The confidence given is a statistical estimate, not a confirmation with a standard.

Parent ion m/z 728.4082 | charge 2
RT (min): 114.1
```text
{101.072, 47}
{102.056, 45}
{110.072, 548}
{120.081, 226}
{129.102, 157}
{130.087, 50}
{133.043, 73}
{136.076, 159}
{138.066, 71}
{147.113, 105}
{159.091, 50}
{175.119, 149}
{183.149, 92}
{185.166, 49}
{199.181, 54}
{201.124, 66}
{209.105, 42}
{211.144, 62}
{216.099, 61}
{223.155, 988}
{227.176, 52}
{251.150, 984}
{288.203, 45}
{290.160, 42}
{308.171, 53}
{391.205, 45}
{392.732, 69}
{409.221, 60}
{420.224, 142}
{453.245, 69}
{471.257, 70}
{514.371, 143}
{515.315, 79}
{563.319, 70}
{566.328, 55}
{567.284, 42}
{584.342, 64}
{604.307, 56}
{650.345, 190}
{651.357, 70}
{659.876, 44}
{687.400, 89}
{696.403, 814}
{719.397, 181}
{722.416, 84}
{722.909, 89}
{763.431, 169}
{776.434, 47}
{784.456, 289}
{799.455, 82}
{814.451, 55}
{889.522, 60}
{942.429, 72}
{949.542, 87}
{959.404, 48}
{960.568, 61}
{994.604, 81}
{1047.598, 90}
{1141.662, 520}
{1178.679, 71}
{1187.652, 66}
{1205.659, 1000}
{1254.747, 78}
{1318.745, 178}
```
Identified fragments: y1+ at 175.12, y2+ at 288.20, y4+ at 514.37, y6+ at 776.43, y7+ at 889.52, y8+ at 960.57, y9+ at 1047.60, y11+ at 1205.66, y12+ at 1318.75, y12++ at 659.88, b2+ at 251.15, b3+ at 308.17, b4+ at 409.22, b6+ at 567.28, b9+ at 942.43, y11-CH4SO+ at 1141.66, y11-H2O+ at 1187.65, y12-CH4SO+ at 1254.75, y12-NH3++ at 651.36, b3-H2O+ at 290.16, b4-H2O+ at 391.21, a2+ at 223.16, p-CH4SO++ at 696.40, p-H2O++ at 719.40, LL-CO internal at 199.18, LL internal at 227.18, H immonium at 110.07
Sequence: HIGTSAIM[Oxidation]DLLLR (prob. 70%); HIGTSALM[Oxidation]DLLLR (prob. 30%)

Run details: The biological source of the sample is Homo sapiens. Recorded for this sample: material: glioblastoma cell line cells. The technique used to fragment the peptides was HCD.